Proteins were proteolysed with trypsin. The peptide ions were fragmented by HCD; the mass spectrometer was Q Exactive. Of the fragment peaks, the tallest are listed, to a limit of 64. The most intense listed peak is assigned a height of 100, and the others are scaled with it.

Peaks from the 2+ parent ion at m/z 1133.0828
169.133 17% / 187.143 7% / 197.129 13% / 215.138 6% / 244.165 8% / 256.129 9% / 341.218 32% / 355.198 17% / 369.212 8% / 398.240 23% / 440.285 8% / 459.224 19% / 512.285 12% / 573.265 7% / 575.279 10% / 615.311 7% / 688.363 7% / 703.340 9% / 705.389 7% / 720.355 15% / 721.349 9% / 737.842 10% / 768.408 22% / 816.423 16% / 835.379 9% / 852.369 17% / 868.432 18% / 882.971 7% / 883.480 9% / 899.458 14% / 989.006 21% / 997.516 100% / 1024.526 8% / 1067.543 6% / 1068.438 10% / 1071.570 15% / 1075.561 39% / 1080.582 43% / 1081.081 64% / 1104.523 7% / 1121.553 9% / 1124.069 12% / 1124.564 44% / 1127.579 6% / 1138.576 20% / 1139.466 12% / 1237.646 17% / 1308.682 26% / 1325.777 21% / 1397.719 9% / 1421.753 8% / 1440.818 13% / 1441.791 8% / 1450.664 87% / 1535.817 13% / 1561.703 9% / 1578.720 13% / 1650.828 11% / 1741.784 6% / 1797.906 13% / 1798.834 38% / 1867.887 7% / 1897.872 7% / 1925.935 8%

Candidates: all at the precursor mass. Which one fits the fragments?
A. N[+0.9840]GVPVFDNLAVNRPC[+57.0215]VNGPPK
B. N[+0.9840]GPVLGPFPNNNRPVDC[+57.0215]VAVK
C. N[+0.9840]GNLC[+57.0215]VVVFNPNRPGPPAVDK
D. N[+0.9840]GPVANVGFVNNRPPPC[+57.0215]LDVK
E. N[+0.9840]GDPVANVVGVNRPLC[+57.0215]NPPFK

Candidate A: N[+0.9840]GVPVFDNLAVNRPC[+57.0215]VNGPPK.

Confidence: fairly confident
Annotation:
| m/z | ion |
|---|---|
| 169.133 | int(VP-CO) |
| 197.129 | int(VP) |
| 244.165 | y2 |
| 341.218 | y3 |
| 398.240 | y4 |
| 459.224 | int(PVFD) |
| 512.285 | y5 |
| 573.265 | int(PVFDN) |
| 615.311 | b6 |
| 768.408 | y14^2+ |
| 868.432 | y8 |
| 899.458 | y16^2+ |
| 989.006 | y18-NH3^2+ |
| 997.516 | y18^2+ |
| 1024.526 | y9 |
| 1075.561 | y20^2+ |
| 1121.553 | y10-NH3 |
| 1124.069 | prec-H2O^2+ |
| 1124.564 | prec-NH3^2+ |
| 1127.579 | b11 |
| 1138.576 | y10 |
| 1237.646 | y11 |
| 1308.682 | y12 |
| 1397.719 | b13 |
| 1421.753 | y13 |
| 1535.817 | y14 |
| 1650.828 | y15 |
| 1797.906 | y16 |
| 1867.887 | b17 |